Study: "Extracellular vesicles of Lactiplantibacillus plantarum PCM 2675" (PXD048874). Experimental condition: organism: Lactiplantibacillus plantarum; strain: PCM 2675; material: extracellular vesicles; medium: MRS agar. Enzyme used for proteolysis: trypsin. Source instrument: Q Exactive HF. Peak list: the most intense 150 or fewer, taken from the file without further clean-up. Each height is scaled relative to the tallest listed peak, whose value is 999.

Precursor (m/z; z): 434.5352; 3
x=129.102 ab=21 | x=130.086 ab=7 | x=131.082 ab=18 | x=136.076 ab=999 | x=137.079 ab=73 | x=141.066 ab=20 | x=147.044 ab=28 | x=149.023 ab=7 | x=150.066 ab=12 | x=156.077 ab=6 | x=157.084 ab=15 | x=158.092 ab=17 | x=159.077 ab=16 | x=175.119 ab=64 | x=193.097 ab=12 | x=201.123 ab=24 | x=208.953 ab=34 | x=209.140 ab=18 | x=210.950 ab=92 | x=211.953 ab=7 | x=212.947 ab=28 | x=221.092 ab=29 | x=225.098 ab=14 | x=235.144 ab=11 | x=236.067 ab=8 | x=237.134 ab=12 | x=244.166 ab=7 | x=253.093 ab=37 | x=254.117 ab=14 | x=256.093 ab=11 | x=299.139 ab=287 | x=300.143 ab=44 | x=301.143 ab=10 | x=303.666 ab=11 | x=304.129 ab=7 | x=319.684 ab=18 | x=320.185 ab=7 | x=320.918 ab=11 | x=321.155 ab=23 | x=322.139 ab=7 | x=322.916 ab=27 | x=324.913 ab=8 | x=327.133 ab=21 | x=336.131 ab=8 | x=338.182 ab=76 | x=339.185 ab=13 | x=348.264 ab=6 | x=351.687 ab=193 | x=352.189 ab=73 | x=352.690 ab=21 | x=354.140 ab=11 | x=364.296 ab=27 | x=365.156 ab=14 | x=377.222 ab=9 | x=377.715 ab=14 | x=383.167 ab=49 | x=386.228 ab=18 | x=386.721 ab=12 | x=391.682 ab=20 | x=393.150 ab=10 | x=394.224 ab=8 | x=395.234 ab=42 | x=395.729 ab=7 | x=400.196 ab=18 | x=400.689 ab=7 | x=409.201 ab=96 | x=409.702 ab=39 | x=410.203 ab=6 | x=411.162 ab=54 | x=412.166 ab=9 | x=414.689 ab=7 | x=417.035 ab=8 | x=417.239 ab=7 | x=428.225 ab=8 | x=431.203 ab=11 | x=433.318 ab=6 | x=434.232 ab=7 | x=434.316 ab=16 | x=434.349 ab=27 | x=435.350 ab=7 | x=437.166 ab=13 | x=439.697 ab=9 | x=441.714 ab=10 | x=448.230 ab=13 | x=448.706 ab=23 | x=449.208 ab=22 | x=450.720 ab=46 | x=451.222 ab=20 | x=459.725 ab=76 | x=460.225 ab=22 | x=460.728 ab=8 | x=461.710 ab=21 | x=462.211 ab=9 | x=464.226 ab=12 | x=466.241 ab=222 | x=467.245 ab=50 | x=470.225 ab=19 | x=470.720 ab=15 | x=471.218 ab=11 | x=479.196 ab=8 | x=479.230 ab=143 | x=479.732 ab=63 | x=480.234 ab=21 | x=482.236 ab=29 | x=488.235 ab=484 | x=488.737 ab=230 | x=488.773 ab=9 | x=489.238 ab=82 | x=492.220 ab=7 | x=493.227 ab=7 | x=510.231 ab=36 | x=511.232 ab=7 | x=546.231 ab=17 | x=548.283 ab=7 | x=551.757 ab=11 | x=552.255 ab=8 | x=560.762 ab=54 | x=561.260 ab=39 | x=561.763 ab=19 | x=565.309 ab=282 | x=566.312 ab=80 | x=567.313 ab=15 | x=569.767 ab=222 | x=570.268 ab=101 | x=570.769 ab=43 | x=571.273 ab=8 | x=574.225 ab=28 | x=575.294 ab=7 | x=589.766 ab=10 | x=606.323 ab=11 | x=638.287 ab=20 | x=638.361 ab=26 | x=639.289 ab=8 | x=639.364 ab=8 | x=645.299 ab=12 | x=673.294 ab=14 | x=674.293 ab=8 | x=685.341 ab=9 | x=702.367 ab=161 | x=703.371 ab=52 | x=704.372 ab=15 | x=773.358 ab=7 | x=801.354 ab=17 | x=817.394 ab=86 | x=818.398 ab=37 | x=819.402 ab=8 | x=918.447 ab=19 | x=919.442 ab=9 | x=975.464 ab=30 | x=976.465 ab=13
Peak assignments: 175.119: y1, 338.182: y2, 466.241: y3, 565.309: y4, 702.367: y5, 351.687: y5++, 817.394: y6, 409.201: y6++, 918.447: y7, 459.725: y7++, 975.464: y8, 488.235: y8++, 569.767: y9++, 327.133: b2, 158.092: y1-NH3, 321.155: y2-NH3, 448.230: y3-H2O, 548.283: y4-NH3, 685.341: y5-NH3, 400.196: y6-H2O++, 400.689: y6-NH3++, 450.720: y7-H2O++, 479.230: y8-H2O++, 560.762: y9-H2O++, 299.139: a2, 131.082: internal GT-CO, 141.066: internal GT-H2O, 159.077: internal GT, 193.097: internal YG-CO, 209.140: internal HV-CO, 221.092: internal YG, 225.098: internal DH-CO, 237.134: internal HV, 253.093: internal DH, 304.129: internal YGT-H2O, 322.139: internal YGT, 336.131: internal TDH-H2O, 354.140: internal TDH, 411.162: internal GTDH, 437.166: internal YGTD, 136.076: immonium Y, 137.079: immonium Y isotope, 300.143: a2 isotope, 301.143: a2 2nd isotope, 339.185: y2 isotope, 352.189: y5++ isotope, 352.690: y5++ 2nd isotope, 409.702: y6++ isotope, 410.203: y6++ 2nd isotope, 412.166: internal GTDH isotope, 451.222: y7-H2O++ isotope, 460.225: y7++ isotope, 460.728: y7++ 2nd isotope, 467.245: y3 isotope, 479.732: y8-H2O++ isotope, 480.234: y8-H2O++ 2nd isotope, 488.737: y8++ isotope, 489.238: y8++ 2nd isotope, 561.260: y9-H2O++ isotope, 561.763: y9-H2O++ 2nd isotope, 566.312: y4 isotope, 567.313: y4 2nd isotope, 570.268: y9++ isotope, 570.769: y9++ 2nd isotope, 571.273: y9++ 3rd isotope, 703.371: y5 isotope, 704.372: y5 2nd isotope, 818.398: y6 isotope, 819.402: y6 2nd isotope, 919.442: y7 isotope, 976.465: y8 isotope
Best hit: YYGTDHVQYR
How sure: 0.99
PTMs: none; Theoretical neutral mass: 1300.5836 Da; Error: +0.1 ppm; Matched intensity: 81%; Backbone bonds with an ion: 9 of 9; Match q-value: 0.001; Protein: Lysozyme (Lp19_1202, A0A165RVQ5); Location: 474-483; Measured neutral mass: 1300.584 Da; Cleavage: one end was not made by the enzyme